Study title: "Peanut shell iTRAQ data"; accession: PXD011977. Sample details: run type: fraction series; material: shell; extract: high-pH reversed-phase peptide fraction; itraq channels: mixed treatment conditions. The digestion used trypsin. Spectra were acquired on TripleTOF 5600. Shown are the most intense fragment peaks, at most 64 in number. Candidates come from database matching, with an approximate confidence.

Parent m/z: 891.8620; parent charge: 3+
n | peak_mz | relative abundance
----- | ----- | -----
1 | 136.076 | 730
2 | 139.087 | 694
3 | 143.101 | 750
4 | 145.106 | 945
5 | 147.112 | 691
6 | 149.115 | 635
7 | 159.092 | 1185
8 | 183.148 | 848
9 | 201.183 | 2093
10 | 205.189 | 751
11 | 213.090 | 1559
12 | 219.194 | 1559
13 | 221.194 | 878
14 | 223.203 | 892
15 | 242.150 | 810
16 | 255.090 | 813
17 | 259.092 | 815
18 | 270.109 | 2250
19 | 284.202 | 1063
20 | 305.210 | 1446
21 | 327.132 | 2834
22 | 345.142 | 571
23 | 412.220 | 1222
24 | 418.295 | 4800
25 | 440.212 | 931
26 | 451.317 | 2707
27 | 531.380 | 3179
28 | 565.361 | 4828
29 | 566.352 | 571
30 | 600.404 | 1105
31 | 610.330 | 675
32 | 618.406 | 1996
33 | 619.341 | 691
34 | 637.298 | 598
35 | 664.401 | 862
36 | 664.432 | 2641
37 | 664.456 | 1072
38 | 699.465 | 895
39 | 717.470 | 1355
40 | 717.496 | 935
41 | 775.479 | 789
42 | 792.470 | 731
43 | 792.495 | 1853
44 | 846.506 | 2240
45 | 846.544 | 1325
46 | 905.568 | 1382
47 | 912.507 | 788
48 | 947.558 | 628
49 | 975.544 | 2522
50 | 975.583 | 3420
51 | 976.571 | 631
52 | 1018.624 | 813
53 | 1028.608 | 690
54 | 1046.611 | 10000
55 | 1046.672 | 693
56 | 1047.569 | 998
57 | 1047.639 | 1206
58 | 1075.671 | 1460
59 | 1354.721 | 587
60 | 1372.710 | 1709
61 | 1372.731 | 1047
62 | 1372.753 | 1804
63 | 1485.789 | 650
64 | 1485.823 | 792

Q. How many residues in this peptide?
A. Length: 20 residues.

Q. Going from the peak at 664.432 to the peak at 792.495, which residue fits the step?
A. Delta = 128.063; match: glutamine (Q) (residue mass 128.059).

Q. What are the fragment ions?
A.
451.317  y1 +K[+304.2054]
565.361  y2 +N
664.432  y3 +V
792.495  y4 +Q
905.568  y5 +L
1075.671  y7 +GL
418.295  b1 +[+304.2054]-L
531.380  b2 +I
618.406  b3 +S
717.470  b4 +V
975.583  b6 +EE
1046.611  b7 +A
1372.731  b11
1485.823  b12 +L
600.404  b3-18
699.465  b4-18
1028.608  b7-18
1354.721  b11-18
242.150  internal LQ
259.092  internal EE
270.109  internal PDG
327.132  internal PDGG
440.212  internal PDGGL

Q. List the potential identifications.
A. [+304.2054]-LISVEEAPDGGLIGLLQVNK[+304.2054] [confident]

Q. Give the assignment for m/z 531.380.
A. The signal at m/z 531.380 corresponds to b2, namely the first 2 residues (LI), charge 1+.

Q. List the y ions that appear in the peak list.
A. y1, y2, y3, y4, y5 and y7.

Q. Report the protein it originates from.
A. Alpha-xylosidase (Ahy_A05g022241, A0A445D029), residues 38 to 57 (other genes whose proteins hold it: 1).

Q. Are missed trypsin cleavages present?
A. No.